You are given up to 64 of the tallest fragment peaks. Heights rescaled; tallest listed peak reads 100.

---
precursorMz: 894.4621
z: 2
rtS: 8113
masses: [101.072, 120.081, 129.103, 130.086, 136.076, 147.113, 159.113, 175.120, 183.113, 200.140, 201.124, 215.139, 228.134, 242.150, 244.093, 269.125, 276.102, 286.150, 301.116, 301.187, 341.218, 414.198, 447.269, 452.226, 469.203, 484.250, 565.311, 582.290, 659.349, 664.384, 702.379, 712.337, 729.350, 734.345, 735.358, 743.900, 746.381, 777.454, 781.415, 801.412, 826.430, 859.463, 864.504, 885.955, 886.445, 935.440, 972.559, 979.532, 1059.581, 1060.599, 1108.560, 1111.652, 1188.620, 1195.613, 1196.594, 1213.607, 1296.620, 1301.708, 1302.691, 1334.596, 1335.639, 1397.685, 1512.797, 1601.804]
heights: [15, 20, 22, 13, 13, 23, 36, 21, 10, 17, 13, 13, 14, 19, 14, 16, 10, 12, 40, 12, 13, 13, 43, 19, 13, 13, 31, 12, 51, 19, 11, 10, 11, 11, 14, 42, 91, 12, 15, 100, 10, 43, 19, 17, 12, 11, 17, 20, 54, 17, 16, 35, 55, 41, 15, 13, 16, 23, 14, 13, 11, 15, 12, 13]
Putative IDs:
* SVN[Deamidated]GQIESLISPDGSRK [confident, 99%]
PTMs: deamidation on N3
Monoisotopic mass: 1786.9061 Da
Precursor error: +2.0 ppm
Bonds covered: 10 of 16
Protein match: Collagen alpha-1(III) chain (COL3A1, P02461)
Protein's organism: Homo sapiens
Residues whose order the peaks leave open: S1-V2, G4-Q5, S8-L9, P12-D13, G14-R16
Peak labels: 147.113 -> y1; 447.269 -> y4; 659.349 -> y6; 746.381 -> y7; 859.463 -> y8; 1059.581 -> y10; 1188.620 -> y11; 1301.708 -> y12; 743.900 -> y14(2+); 1601.804 -> y15; 801.412 -> y15(2+); 729.350 -> b7; 129.103 -> y1-H2O; 130.086 -> y1-NH3; 469.203 -> b5-H2O; 582.290 -> b6-H2O; 159.113 -> a2; 885.955 -> p-NH3(2+); 183.113 -> int(SL-H2O); 201.124 -> int(SL); 242.150 -> int(QI); 301.116 -> int(N[Deamidated]GQ); 414.198 -> int(N[Deamidated]GQI); 101.072 -> imm. Q

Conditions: The sample material stems from Homo sapiens. Frag. method: HCD.